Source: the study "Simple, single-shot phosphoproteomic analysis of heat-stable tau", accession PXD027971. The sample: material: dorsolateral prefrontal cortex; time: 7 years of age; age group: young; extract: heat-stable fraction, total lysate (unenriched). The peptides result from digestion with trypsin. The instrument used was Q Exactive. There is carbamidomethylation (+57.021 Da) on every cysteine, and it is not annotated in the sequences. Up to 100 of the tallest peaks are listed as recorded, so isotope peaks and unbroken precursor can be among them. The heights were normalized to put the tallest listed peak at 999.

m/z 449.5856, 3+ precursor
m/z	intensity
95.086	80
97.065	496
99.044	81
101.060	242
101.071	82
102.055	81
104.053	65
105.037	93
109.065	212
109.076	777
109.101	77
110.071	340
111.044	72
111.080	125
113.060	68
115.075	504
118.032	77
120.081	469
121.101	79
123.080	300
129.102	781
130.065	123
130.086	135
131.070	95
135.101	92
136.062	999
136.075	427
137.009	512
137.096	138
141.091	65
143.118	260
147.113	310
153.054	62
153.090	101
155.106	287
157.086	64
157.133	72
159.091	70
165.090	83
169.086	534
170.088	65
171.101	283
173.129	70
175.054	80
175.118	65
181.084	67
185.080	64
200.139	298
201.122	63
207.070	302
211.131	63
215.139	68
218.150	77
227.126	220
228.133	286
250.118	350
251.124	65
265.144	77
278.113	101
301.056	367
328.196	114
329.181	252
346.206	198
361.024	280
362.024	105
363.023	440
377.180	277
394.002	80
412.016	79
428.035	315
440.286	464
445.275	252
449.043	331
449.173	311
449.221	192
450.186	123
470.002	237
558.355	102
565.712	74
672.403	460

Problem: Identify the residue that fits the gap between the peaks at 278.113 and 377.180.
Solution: The residue matching the gap of 99.067 is valine (V), residue mass 99.068.

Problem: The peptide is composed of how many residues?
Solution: Length: 12 residues.

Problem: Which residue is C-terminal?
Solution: Residue: lysine (K).

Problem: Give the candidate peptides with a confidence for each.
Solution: NYVQGINLVQAK (0.99)

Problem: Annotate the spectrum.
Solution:
m/z 147.113: y(1)
m/z 218.150: y(2)
m/z 346.206: y(3)
m/z 445.275: y(4)
m/z 558.355: y(5)
m/z 672.403: y(6)
m/z 278.113: b(2)
m/z 377.180: b(3)
m/z 129.102: y(1)-H2O
m/z 130.086: y(1)-NH3
m/z 200.139: y(2)-H2O
m/z 201.122: y(2)-NH3
m/z 328.196: y(3)-H2O
m/z 329.181: y(3)-NH3
m/z 250.118: a(2)
m/z 101.071: immonium Q
m/z 136.075: immonium Y
m/z 251.124: a(2)+i

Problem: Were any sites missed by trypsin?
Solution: The peptide contains none.

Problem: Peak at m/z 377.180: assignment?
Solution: It is b(3) at m/z 377.180: the first 3 residues (NYV), charge 1+.

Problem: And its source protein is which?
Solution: Mitochondrial dicarboxylate carrier (SLC25A10, F7H0R4, Macaca mulatta), residues 151 to 162; the same sequence is also encoded elsewhere (other genes: 2).